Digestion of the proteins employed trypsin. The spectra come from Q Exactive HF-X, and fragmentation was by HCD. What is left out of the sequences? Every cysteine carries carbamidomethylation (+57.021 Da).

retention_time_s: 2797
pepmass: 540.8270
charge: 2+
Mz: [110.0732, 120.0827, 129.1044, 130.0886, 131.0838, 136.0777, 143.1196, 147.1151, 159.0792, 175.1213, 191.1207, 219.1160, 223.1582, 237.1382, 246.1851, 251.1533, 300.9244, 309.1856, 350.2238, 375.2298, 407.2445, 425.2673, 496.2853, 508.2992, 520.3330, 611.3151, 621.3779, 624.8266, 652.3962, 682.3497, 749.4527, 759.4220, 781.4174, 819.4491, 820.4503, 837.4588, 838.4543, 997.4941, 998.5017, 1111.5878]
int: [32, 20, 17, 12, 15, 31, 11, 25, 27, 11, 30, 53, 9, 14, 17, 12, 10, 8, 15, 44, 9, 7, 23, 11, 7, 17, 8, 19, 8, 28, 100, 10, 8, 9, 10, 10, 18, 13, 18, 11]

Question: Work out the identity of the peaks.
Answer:
y1 +R: 175.12
y3 +HI: 425.27
y5 +NI: 652.40
y6 +P: 749.45
y6++: 375.23
b2 +AF: 219.12
a2: 191.12
internal-IH-CO: 223.16
internal-IH: 251.15
immonium H: 110.07
immonium F: 120.08

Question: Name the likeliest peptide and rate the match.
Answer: AFIPNIHIR (confidence 99%)
Apparently also in the isolation window: TGLVHISEVADSYVK (3+), giving y1 147.12, b2 159.08, y2 246.19, y4 496.29, y5 611.32, b6 621.38, y6 682.35, y7 781.42, b8 837.46, y9 997.49